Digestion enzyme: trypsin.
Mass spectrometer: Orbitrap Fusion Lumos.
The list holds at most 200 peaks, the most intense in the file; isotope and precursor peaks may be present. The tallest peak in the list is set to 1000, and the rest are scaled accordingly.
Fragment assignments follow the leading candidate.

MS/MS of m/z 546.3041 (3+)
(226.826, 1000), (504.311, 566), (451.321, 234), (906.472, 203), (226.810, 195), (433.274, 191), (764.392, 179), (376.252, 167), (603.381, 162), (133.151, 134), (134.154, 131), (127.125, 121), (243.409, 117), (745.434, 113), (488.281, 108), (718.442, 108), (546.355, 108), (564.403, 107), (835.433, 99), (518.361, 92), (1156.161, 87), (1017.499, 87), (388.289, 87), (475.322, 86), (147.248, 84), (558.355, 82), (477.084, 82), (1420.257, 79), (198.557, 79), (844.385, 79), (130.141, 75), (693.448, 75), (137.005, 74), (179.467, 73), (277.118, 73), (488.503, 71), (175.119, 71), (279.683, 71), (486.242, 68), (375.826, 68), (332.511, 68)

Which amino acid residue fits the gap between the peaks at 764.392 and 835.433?
The gap equals 71.041 and corresponds to alanine (A), which has a residue mass of 71.037.

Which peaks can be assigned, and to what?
[(175.119, "y1"), (488.281, "y4"), (764.392, "y6"), (835.433, "y7"), (906.472, "y8"), (376.252, "b1"), (504.311, "b2"), (603.381, "b3"), (1017.499, "y9-17"), (127.125, "reporter"), (130.141, "reporter"), (133.151, "reporter"), (134.154, "reporter")]

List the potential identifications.
- [TMTpro]-AQVQAAFEEIAR, probability 0.99